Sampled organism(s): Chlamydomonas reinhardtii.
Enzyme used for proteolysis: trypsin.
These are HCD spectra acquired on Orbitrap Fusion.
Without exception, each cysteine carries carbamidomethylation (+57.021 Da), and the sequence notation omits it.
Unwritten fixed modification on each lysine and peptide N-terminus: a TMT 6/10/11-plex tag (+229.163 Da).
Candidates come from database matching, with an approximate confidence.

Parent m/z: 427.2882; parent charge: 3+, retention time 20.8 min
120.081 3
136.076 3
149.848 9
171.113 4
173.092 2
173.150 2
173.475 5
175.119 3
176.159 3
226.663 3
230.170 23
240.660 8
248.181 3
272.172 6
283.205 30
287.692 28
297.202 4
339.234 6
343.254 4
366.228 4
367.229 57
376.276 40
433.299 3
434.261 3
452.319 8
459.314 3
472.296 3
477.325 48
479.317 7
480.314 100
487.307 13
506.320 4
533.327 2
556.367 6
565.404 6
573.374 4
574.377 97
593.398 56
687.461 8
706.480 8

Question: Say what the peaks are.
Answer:
cleaved tag	230.170
b2(2+)	240.660
y3(2+)	287.692
b3(2+)	297.202
a1	339.234
b1	367.229
y1	376.276
a2	452.319
y2-H2O	459.314
y2	477.325
b2	480.314
y3-H2O	556.367
a3	565.404
y3	574.377
b3	593.398
y4	687.461
b4	706.480

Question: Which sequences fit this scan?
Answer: HLILPTK
ID confidence: almost certain, 99%
Other candidates: none close

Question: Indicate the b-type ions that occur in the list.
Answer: b1, b2, b3 and b4.

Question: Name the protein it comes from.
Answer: Uncharacterized protein (CHLRE_17g744147v5, A0A2K3CS00), residues 1306 to 1312.

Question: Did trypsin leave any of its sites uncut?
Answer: It has none.

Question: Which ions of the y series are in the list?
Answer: y1, y2, y3 and y4.